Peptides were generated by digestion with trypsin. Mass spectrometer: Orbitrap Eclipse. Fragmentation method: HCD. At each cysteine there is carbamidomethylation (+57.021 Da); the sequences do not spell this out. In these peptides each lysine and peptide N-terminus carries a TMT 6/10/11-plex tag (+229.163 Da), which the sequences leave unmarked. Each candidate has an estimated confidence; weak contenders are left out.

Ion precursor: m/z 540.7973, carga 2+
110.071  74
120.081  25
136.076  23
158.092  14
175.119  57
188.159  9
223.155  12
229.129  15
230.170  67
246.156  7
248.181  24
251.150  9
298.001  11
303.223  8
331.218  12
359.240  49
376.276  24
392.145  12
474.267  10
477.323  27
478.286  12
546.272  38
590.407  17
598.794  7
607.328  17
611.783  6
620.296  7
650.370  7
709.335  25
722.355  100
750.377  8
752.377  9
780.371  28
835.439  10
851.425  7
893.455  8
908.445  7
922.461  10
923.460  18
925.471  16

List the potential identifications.
TFEDIAR (firm, 99%)

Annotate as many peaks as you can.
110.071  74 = unassigned
120.081  25 = imm F
136.076  23 = unassigned
158.092  14 = y1-NH3
175.119  57 = y1
188.159  9 = unassigned
223.155  12 = unassigned
229.129  15 = y2-NH3
230.170  67 = intact tag
246.156  7 = y2
248.181  24 = unassigned
251.150  9 = unassigned
298.001  11 = unassigned
303.223  8 = a1
331.218  12 = b1
359.240  49 = y3
376.276  24 = unassigned
392.145  12 = internal-FED
474.267  10 = y4
477.323  27 = unassigned
478.286  12 = b2
546.272  38 = unassigned
590.407  17 = unassigned
598.794  7 = unassigned
607.328  17 = b3
611.783  6 = unassigned
620.296  7 = unassigned
650.370  7 = unassigned
709.335  25 = unassigned
722.355  100 = b4
750.377  8 = y6
752.377  9 = unassigned
780.371  28 = unassigned
835.439  10 = b5
851.425  7 = unassigned
893.455  8 = unassigned
908.445  7 = unassigned
922.461  10 = unassigned
923.460  18 = unassigned
925.471  16 = unassigned

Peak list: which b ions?
b1, b2, b3, b4 and b5.

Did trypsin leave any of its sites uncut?
There are none.

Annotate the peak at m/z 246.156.
The peak at m/z 246.156 is the ion y2, which here means the last 2 residues (AR), charge 1+.